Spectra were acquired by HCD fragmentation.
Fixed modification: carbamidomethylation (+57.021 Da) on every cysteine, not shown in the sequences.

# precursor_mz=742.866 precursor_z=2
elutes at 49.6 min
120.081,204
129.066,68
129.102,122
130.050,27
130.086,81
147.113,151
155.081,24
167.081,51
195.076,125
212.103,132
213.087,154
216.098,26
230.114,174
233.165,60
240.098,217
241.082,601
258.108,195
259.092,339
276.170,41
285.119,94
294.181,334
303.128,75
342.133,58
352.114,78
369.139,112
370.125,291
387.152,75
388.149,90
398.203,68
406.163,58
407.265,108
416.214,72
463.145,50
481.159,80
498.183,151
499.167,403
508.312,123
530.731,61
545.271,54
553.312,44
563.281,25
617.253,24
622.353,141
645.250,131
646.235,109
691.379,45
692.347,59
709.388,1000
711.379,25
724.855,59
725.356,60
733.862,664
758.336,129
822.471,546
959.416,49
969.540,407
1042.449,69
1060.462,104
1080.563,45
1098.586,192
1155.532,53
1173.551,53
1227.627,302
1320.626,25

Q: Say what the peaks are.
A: 147.11 = y1 | 294.18 = y2 | 407.27 = y3 | 508.31 = y4 | 622.35 = y5 | 709.39 = y6 | 822.47 = y7 | 969.54 = y8 | 1098.59 = y9 | 1227.63 = y10 | 258.11 = b2 | 387.15 = b3 | 129.10 = y1-H2O | 130.09 = y1-NH3 | 276.17 = y2-H2O | 691.38 = y6-H2O | 1080.56 = y9-H2O | 240.10 = b2-H2O | 241.08 = b2-NH3 | 369.14 = b3-H2O | 370.13 = b3-NH3 | 498.18 = b4-H2O | 499.17 = b4-NH3 | 645.25 = b5-H2O | 646.24 = b5-NH3 | 758.34 = b6-H2O | 959.42 = b8-H2O | 1060.46 = b9-H2O | 1173.55 = b10-H2O | 230.11 = a2 | 733.86 = precursor-H2O++ | 216.10 = int NT | 259.09 = int EE | 285.12 = int SNT-H2O | 303.13 = int SNT | 388.15 = int EEF-H2O | 406.16 = int EEF | 416.21 = int ISNT | 120.08 = Imm-F

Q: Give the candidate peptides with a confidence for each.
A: QEEEFISNTLFK
Est. probability: 99%

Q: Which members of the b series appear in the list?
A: b2 and b3.